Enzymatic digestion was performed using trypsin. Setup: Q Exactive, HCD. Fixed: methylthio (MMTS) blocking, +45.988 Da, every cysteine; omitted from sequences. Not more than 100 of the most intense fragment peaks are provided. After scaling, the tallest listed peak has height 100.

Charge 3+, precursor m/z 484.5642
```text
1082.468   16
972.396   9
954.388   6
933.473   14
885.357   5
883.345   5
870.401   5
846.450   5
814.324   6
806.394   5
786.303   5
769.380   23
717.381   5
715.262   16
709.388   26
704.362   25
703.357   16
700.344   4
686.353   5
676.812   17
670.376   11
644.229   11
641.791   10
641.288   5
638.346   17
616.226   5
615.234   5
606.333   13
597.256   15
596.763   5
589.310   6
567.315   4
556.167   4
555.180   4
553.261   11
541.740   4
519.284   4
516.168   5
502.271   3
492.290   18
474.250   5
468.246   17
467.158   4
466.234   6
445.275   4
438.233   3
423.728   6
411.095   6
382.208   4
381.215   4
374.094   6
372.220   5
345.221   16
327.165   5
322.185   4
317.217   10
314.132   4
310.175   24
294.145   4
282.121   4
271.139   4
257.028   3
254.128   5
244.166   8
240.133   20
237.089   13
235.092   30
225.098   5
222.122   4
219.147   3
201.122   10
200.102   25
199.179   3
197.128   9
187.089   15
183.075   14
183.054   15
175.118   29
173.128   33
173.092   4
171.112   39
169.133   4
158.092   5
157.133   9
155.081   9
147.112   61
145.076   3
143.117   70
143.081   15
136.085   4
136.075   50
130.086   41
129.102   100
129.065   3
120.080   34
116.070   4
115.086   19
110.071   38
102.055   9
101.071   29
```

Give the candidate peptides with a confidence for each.
VAAQCSHAAVSAYK (confidence 99%)

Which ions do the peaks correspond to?
101.071 -> imm. Q | 110.071 -> imm. H | 129.102 -> y1-18 | 130.086 -> y1-17 | 136.075 -> imm. Y | 143.117 -> a2 | 147.112 -> y1 | 171.112 -> b2 | 271.139 -> int. AAQ | 310.175 -> y2 | 374.094 -> int. CSH | 381.215 -> y3 | 423.728 -> y8^2 | 468.246 -> y4 | 541.740 -> y10^2 | 567.315 -> y5 | 596.763 -> y11-18^2 | 597.256 -> y11-17^2 | 638.346 -> y6 | 641.288 -> y12^2 | 676.812 -> y13^2 | 709.388 -> y7 | 814.324 -> b8 | 846.450 -> y8 | 885.357 -> b9 | 933.473 -> y9 | 1082.468 -> y10